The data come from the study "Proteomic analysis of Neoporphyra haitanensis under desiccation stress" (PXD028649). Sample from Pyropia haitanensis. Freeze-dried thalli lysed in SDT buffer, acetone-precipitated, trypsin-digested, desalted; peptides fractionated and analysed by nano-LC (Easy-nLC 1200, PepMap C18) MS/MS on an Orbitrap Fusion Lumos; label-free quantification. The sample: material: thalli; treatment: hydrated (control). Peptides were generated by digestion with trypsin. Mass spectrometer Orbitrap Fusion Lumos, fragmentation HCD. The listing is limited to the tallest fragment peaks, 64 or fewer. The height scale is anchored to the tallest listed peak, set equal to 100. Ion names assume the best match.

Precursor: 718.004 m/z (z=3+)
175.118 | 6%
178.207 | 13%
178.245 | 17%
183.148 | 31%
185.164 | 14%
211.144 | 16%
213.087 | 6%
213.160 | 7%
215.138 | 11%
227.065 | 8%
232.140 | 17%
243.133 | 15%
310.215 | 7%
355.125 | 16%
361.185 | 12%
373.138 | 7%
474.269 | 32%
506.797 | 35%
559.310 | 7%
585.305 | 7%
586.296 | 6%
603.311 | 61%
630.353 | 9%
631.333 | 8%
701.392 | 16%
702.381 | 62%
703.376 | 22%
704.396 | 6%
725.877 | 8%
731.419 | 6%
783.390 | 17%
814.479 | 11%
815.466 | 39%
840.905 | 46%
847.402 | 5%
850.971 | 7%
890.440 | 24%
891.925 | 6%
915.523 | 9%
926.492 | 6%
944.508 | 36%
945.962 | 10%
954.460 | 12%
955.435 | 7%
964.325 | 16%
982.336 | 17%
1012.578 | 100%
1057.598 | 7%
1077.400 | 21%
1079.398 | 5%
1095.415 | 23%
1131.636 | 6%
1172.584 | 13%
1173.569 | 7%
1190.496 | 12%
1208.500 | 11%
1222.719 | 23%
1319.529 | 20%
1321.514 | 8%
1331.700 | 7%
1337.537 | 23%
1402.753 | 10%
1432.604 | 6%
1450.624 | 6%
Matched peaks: 175.118 y1, 185.164 internal LV-CO, 213.160 internal LV, 215.138 internal LE-CO, 227.065 b2-H2O, 232.140 y2, 243.133 internal LE, 355.125 b3-H2O, 361.185 y3, 373.138 b3, 474.269 y4, 585.305 y5-H2O, 603.311 y5, 702.381 y6, 725.877 y12²⁺, 783.390 y13²⁺, 815.466 y7, 840.905 y14²⁺, 890.440 y15²⁺, 926.492 y8-H2O, 944.508 y8, 945.962 y16-NH3²⁺, 954.460 y16²⁺, 964.325 b8-H2O, 982.336 b8, 1057.598 y9, 1077.400 b9-H2O, 1095.415 b9, 1190.496 b10-H2O, 1208.500 b10, 1319.529 b11-H2O, 1337.537 b11, 1432.604 b12-H2O, 1450.624 b12
Peptide: EDQVDDEELLELVELEGR, carrying a sodium ion in place of a proton (+21.982 Da) at an undetermined site
Assignment confidence: 90%
Other contenders: n/a
Measured neutral mass: 2150.990 Da